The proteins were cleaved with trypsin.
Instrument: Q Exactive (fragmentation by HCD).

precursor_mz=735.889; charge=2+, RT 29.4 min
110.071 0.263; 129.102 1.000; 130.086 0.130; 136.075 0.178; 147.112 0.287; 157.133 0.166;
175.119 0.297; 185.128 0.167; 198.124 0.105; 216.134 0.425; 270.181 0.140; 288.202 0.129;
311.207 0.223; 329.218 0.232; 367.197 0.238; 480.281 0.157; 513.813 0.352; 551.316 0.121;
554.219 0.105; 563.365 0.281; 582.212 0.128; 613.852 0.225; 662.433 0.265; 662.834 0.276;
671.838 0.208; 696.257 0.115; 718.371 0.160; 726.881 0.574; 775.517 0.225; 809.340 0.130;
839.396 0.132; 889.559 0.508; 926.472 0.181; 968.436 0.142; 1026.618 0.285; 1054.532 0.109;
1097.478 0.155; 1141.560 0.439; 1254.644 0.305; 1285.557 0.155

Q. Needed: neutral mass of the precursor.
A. 1469.763 Da, found by subtracting 1.00728 from the m/z and multiplying the difference by 2.

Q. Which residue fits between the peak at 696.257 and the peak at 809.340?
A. Taking the difference yields 113.083, in agreement with leucine or isoleucine (L/I), residue mass 113.084.

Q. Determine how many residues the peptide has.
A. 12 residues in total.

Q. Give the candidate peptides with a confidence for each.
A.
1. EDAEHNLVLFRK (99%)

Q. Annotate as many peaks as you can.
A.
129.102 → y1-H2O
726.881 → p-H2O++
889.559 → y7
513.813 → y8++
147.112 → y1
1026.618 → y8
563.365 → y4
662.834 → b11++
662.433 → y5
110.071 → imm. H
613.852 → y10++
775.517 → y6
130.086 → y1-NH3
809.340 → b7
582.212 → b5
696.257 → b6
554.219 → a5

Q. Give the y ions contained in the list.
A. y1, y4, y5, y6, y7, y8 and y10.

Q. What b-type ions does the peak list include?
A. b5, b6, b7 and b11.

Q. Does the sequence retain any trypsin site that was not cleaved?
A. 1, after R11.

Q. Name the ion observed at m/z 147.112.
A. The ion y1 gives the peak at m/z 147.112; it corresponds to the last residue (K), charge 1+.